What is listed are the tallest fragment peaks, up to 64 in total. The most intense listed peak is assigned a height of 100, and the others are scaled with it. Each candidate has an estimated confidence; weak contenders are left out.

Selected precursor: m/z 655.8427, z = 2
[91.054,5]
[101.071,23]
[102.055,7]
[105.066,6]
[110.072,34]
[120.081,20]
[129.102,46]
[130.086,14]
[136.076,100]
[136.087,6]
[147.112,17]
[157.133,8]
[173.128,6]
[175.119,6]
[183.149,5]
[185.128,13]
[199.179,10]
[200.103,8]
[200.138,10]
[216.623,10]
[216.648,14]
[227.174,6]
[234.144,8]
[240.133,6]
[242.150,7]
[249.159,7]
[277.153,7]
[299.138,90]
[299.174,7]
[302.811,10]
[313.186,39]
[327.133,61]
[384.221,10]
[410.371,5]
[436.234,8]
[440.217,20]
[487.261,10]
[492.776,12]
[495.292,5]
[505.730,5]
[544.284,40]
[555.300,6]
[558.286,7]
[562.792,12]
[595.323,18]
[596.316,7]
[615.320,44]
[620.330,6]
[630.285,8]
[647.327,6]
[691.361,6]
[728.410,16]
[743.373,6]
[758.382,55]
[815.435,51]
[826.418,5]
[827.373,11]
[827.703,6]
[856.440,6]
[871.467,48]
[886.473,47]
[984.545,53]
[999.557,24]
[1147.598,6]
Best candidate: YYLLYYREK - confident, 99%
PTMs: none
Calculated mass: 1309.6707 Da
Precursor mass error: +0.1 ppm
Explained intensity: 50%
Bond coverage: 6 of 8
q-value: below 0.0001
Protein match: Protein-L-isoaspartate O-methyltransferase domain-containing protein 2 (Pcmtd2, Q8BHD8)
Location: 351-359
Taxon: Mus musculus
Identified fragments: Y immonium 136.076, a2 299.138, b2 327.133, y5 758.382, y7 984.545, y6 871.467, y1-H2O 129.102, b3 440.217, y4 595.323, y1 147.112, y1-NH3 130.086, y7^2+ 492.776, int(LL-CO) 199.179, y6^2+ 436.234, int(YL-CO) 249.159, E immonium 102.055, int(LYYR) 596.316, int(YL) 277.153, precursor-NH3^2+ 647.327, y8 1147.598, int(LL) 227.174
Further peaks fit a co-eluting peptide: IAQLASIAGPQSR [z=2] - y1 175.119, b2 185.128, b3 313.186, y4 487.261, y5 544.284, y6 615.320, y8 815.435, y9 886.473, y10 999.557

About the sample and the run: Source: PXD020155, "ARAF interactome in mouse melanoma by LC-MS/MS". The origin of the sample is Mus musculus. Recorded for this sample: strain: NRAS-mutated mouse melanoma cells; material: cultured melanoma cells; medium: HAM F-12 with 10% fetal bovine serum; extract: anti-ARAF immunoprecipitation, on-bead tryptic digest. Proteolysis was carried out with trypsin. Recorded with HCD fragmentation (instrument: Q Exactive HF-X).